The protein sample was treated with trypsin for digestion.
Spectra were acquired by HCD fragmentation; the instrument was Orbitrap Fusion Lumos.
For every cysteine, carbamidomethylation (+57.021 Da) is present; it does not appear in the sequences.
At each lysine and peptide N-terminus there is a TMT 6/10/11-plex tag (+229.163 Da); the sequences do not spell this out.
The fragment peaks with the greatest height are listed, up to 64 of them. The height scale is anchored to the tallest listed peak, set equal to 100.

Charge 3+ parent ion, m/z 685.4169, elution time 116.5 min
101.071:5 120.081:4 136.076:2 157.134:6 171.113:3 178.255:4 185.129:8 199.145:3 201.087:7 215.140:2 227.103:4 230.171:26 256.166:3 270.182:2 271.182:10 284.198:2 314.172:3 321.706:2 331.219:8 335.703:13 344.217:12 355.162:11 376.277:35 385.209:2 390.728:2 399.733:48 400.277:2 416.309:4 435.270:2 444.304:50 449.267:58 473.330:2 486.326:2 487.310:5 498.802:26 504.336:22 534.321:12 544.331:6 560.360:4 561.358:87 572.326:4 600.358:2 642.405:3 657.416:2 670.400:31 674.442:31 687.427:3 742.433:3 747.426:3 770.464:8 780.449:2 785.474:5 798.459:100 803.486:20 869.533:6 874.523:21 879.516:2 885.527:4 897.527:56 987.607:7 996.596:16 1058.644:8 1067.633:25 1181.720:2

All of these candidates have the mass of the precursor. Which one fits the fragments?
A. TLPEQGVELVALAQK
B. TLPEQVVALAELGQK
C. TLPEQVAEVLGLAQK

Candidate B, TLPEQVVALAELGQK.

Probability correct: 99%
Labelled peaks:
mz,ion
798.459,b5+
561.358,y3+
897.527,b6+
444.304,b2+
376.277,y1+
670.400,b4+
674.442,y4+
230.171,whole tag
1067.633,b8+
504.336,y2+
874.523,y6+
803.486,y5+
996.596,b7+
355.162,internal-PEQ
331.219,b1+
185.129,internal-AL
1058.644,y8+
770.464,a5+
987.607,y7+
201.087,internal-AE
869.533,a6+
157.134,internal-AL-CO
544.331,y3-NH3+
101.071,immonium Q
487.310,y2-NH3+
785.474,y5-H2O+
227.103,internal-PE
416.309,a2+
314.172,internal-LAE
642.405,a4+
256.166,internal-ALA
171.113,internal-VA
199.145,internal-VV
284.198,internal-VAL
879.516,b6-H2O+
780.449,b5-H2O+
657.416,y4-NH3+
385.209,internal-ALAE
270.182,internal-VVA
486.326,y2-H2O+